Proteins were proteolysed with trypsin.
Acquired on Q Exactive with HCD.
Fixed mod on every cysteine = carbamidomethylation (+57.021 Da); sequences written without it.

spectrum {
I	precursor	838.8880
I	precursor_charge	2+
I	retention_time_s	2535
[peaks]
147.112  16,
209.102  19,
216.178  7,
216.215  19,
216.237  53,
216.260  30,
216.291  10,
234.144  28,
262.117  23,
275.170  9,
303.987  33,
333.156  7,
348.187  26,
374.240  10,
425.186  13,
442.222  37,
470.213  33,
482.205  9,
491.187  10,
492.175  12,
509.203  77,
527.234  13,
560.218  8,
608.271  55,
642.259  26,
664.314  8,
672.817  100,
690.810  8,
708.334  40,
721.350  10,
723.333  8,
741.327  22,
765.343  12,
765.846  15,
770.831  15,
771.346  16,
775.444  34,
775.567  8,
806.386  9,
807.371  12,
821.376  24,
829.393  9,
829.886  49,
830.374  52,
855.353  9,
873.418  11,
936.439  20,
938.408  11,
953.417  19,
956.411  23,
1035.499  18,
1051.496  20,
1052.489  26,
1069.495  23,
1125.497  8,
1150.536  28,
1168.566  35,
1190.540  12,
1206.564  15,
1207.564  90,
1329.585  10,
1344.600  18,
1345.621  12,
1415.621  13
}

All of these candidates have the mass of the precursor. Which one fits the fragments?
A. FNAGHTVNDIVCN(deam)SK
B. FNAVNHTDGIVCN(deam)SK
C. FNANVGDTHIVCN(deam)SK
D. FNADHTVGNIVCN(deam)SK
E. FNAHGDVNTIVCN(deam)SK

Option E. The matched b and y ions number 17 for A, 15 for B, 15 for C, 15 for D and 23 for E.

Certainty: near certain
Interpreted peaks:
147.11 → y1
234.14 → y2
509.20 → y4
608.27 → y5
721.35 → y6
936.44 → y8
1035.50 → y9
1150.54 → y10
1207.56 → y11
1344.60 → y12
672.82 → y12++
708.33 → y13++
765.34 → y14++
262.12 → b2
333.16 → b3
470.21 → b4
527.23 → b5
642.26 → b6
741.33 → b7
956.41 → b9
1069.50 → b10
1168.57 → b11
765.85 → b14++
491.19 → y4-H2O
492.18 → y4-NH3
1190.54 → y11-NH3
723.33 → b7-H2O
938.41 → b9-H2O
1051.50 → b10-H2O
1052.49 → b10-NH3
829.89 → parent-H2O++
830.37 → parent-NH3++
209.10 → internal AH